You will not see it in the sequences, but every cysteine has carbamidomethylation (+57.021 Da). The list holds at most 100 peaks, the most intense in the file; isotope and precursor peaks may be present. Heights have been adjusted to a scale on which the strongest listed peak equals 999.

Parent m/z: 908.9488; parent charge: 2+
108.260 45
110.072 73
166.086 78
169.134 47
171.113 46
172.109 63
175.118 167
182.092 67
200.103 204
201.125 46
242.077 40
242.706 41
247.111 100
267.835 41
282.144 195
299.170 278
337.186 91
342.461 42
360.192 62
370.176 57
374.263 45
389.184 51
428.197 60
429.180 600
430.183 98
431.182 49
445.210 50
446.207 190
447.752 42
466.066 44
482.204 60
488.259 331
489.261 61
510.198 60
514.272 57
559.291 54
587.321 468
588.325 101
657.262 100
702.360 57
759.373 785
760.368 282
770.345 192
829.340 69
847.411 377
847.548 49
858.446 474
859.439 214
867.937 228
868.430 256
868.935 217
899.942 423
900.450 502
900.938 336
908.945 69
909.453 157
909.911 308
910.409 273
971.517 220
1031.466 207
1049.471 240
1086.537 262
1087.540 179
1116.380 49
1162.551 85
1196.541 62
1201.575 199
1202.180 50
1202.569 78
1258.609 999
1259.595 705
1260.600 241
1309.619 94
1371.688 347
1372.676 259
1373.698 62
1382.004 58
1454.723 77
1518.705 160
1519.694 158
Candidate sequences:
1) QAVM(ox)IGDDIVGDVGGAQR: 99%
Modifications: oxidation on M4; Monoisotopic mass: 1815.8785 Da; Mass error: +2.5 ppm; Intensity explained: 56%; Bond coverage: 13 of 17; Protein match: Phospholysine phosphohistidine inorganic pyrophosphate phosphatase (LHPP, Q9H008); Residues: 208-225; Measured neutral mass: 1815.883 Da
Explained peaks: 175.12 is y1, 488.26 is y5, 587.32 is y6, 702.36 is y7, 759.37 is y8, 858.45 is y9, 971.52 is y10, 1086.54 is y11, 1201.58 is y12, 1258.61 is y13, 1371.69 is y14, 1518.71 is y15, 200.10 is b2, 299.17 is b3, 446.21 is b4, 559.29 is b5, 1454.72 is y15-CH4SO, 182.09 is b2-H2O, 282.14 is b3-NH3, 428.20 is b4-H2O, 429.18 is b4-NH3, 829.34 is b8-NH3, 172.11 is a2, 899.94 is precursor-H2O++, 908.95 is precursor++, 171.11 is int AV, 247.11 is int VM(ox), 360.19 is int VM(ox)I, 430.18 is b4-NH3 isotope, 431.18 is b4-NH3 2nd isotope, 489.26 is y5 isotope, 588.33 is y6 isotope, 900.45 is precursor-H2O++ isotope, 1087.54 is y11 isotope, 1202.57 is y12 isotope

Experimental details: Sample source (organism): Homo sapiens. Sample details: method: Q Exactive, LC-MS/MS. Fragmentation mode: HCD.